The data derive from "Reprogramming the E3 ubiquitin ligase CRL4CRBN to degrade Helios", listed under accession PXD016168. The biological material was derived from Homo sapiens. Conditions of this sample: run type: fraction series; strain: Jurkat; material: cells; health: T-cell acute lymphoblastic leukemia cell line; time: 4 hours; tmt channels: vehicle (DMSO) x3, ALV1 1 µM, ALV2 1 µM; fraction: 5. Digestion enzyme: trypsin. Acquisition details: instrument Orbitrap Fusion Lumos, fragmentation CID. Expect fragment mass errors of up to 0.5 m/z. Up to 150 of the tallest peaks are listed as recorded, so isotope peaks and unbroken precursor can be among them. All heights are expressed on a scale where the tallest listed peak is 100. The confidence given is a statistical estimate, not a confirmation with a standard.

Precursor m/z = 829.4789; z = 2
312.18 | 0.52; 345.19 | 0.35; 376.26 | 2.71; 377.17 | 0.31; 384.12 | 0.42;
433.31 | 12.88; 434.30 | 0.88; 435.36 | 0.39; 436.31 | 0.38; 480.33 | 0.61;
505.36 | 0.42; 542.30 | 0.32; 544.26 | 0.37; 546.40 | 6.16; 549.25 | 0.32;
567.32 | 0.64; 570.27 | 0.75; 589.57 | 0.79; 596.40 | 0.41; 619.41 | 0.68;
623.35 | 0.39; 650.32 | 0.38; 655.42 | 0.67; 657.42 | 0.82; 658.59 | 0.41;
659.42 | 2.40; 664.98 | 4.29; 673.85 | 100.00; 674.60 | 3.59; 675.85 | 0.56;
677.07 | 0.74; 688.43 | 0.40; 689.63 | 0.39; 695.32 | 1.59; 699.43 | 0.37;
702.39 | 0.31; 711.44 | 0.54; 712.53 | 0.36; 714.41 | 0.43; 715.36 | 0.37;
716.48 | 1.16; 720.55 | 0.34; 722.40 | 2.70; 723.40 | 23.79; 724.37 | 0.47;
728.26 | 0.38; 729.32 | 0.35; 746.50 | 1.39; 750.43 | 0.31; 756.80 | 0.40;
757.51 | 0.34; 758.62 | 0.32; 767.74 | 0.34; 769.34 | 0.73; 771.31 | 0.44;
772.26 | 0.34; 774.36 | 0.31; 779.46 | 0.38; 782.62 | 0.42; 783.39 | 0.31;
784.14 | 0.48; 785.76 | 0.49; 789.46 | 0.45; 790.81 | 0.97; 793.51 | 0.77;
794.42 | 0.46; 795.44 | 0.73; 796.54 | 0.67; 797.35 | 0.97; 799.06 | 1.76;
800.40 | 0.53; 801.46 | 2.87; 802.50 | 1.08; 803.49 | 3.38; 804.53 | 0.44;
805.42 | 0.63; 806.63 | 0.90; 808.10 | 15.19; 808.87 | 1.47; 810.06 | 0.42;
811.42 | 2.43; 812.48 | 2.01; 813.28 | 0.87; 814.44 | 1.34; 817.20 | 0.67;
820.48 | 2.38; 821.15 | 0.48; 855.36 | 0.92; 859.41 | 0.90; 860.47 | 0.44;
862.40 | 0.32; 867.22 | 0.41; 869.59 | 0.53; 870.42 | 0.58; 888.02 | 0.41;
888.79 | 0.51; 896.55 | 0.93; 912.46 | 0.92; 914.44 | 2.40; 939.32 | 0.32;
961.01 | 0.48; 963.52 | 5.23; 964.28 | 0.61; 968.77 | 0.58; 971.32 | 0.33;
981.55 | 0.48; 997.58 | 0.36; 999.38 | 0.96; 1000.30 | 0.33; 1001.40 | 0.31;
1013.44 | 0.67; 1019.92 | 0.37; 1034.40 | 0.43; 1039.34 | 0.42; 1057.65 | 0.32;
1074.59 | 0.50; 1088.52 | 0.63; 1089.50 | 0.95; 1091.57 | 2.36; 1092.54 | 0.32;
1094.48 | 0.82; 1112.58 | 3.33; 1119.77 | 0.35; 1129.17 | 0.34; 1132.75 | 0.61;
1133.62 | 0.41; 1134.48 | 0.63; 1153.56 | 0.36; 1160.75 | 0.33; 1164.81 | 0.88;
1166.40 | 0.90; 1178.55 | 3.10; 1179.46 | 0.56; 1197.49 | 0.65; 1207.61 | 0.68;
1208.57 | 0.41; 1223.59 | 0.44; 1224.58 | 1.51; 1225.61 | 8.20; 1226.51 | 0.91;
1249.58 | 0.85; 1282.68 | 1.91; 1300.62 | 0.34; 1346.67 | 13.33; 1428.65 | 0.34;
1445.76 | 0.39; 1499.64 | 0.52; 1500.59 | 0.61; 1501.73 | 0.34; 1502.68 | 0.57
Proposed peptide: LVVPASQC(cam)GSLIGK(tmt) - 0.99
PTMs: carbamidomethylation on C8 and a TMT 6/10/11-plex tag on K14
Monoisotopic mass: 1656.9436 Da
Mass error: -0.2 ppm
Share of listed intensity explained: 66%
Backbone bonds with an ion: 10 of 13
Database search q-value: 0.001
Observed mass: 1656.943 Da
Identified fragments:
* 376.26 = y1
* 377.17 = y1 M+1
* 433.31 = y2
* 434.30 = y2 M+1
* 546.40 = y3
* 659.42 = y4
* 664.98 = y11-H2O++
* 673.85 = y11++
* 723.40 = y12++
* 803.49 = y6
* 804.53 = y6 M+1
* 820.48 = p-H2O++
* 963.52 = y7
* 1091.57 = y8
* 1092.54 = y8 M+1
* 1112.58 = b11
* 1178.55 = y9
* 1179.46 = y9 M+1
* 1225.61 = b12
* 1226.51 = b12 M+1
* 1346.67 = y11